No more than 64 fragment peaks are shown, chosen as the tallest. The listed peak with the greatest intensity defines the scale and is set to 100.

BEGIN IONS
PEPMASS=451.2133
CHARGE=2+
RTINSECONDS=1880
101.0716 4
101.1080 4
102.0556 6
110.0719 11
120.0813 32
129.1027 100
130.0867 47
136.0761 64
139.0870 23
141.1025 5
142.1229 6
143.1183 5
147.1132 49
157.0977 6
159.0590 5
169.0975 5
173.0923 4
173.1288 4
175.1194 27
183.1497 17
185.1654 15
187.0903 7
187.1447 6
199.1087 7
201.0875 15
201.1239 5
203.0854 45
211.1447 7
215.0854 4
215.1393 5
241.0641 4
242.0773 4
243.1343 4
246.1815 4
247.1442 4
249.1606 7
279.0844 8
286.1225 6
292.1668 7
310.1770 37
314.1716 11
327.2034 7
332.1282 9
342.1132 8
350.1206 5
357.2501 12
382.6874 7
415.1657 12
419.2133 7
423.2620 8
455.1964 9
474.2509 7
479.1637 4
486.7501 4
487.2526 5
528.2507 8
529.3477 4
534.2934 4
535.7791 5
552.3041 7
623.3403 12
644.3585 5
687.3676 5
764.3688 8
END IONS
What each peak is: 147.1132: y1; 310.1770: y2; 423.2620: y3; 552.3041: y4; 623.3403: y5; 279.0844: b2; 350.1206: b3; 479.1637: b4; 129.1027: y1-H2O; 130.0867: y1-NH3; 292.1668: y2-H2O; 534.2934: y4-H2O; 215.0854: b2-CH4SO; 286.1225: b3-CH4SO; 415.1657: b4-CH4SO; 528.2507: b5-CH4SO; 419.2133: prec-CH4SO^2; 314.1716: internal-AEI; 332.1282: internal-MAE; 101.1080: K immonium; 102.0556: E immonium; 136.0761: Y immonium
Potential peptides: {"M[Oxidation]MAEIYK": "very likely, 85%", "MM[Oxidation]AEIYK": "long shot, 15%"}
PTMs: oxidation on M1; Bond coverage: 5 of 6; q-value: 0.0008; Protein: Cathepsin Z (CTSZ, A0A9L0SA27); Species: Equus caballus; Neutral mass: 900.412 Da; Order taken from the database: M1-M2

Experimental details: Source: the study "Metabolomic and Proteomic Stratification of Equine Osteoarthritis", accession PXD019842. The sample is from Equus caballus. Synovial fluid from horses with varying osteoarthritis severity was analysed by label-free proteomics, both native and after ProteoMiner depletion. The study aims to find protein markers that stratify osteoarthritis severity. Digestion protease: trypsin. Acquisition instrument: Q Exactive.